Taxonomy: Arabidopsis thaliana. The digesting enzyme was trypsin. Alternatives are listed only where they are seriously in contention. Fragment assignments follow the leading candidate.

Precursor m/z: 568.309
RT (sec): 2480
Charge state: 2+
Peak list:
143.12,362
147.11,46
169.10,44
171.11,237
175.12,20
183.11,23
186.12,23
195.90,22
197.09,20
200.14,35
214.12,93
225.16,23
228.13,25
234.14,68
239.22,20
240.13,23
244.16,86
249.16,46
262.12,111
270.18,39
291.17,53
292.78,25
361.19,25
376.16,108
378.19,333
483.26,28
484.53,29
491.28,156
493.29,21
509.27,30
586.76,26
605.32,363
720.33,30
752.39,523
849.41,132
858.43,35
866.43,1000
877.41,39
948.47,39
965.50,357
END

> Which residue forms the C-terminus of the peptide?
K, lysine.

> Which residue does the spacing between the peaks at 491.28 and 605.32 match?
Observed 114.04, residue mass 114.04, matched to asparagine (N).

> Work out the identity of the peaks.
a_2 = 143.12, y_1 = 147.11, b_2 = 171.11, int VN-CO = 186.12, int NI-CO = 200.14, int VN = 214.12, int NI = 228.13, int NF = 262.12, b_3 = 270.18, y_3 = 291.17, int VNF = 361.19, int NFN = 376.16, y_4 = 378.19, y_9++ = 483.26, y_5 = 491.28, y_6 = 605.32, y_7 = 752.39, y_8-NH3 = 849.41, y_8 = 866.43, y_9-NH3 = 948.47, y_9 = 965.50

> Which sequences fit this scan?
{"GLVNFNISGSK": "99%"}

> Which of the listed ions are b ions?
b2 and b3.

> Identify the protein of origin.
Clathrin interactor EPSIN 2 (EPSIN2, Q67YI9), residues 725 to 735 (other genes whose proteins hold it: 1).

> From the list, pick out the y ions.
y1, y3, y4, y5, y6, y7, y8 and y9.